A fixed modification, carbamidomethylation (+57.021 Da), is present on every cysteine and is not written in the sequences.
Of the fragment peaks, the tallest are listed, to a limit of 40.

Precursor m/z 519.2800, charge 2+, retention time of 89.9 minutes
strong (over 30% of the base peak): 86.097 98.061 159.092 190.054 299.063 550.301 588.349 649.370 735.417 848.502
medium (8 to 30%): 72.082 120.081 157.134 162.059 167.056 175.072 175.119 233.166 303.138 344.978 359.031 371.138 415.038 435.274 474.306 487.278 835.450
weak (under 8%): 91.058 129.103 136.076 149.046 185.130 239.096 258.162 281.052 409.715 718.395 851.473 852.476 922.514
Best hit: (+42.01)-M(+15.99)LFNSVLR 99%
Formula: C46H76N12O13S; Calculated mass: 1036.5376 Da; Explained intensity: 50%; Source protein: Denticleless protein homolog (DTL, Q9NZJ0)
Explained peaks: 72.08 = imm(V); 86.10 = imm(L/I); 120.08 = imm(F); 162.06 = a1+; 175.12 = y1+; 190.05 = b1+; 303.14 = b2+; 474.31 = y4+; 487.28 = precursor-CH4SO++; 588.35 = y5+; 718.40 = y6-NH3+; 735.42 = y6+; 848.50 = y7+

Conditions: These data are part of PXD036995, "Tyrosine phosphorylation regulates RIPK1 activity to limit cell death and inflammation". Sample species: Homo sapiens. The study asks how tyrosine phosphorylation of RIPK1 regulates TNF-induced cell death and inflammation. For the proteomics part, Flag-tagged human RIPK1 was overexpressed in HEK293T cells and immunoprecipitated to identify associated proteins, including candidate kinases, by LC-MS/MS of excised gel bands. Sample conditions: strain: HEK293T; material: cells; genotype: overexpression of Flag-tagged human RIPK1; treatment: anti-Flag pull-down of Flag-RIPK1; extract: anti-Flag immunoprecipitate, in-gel tryptic digest. Digestion of the proteins employed trypsin. The spectra come from Orbitrap Fusion, and fragmentation was by HCD.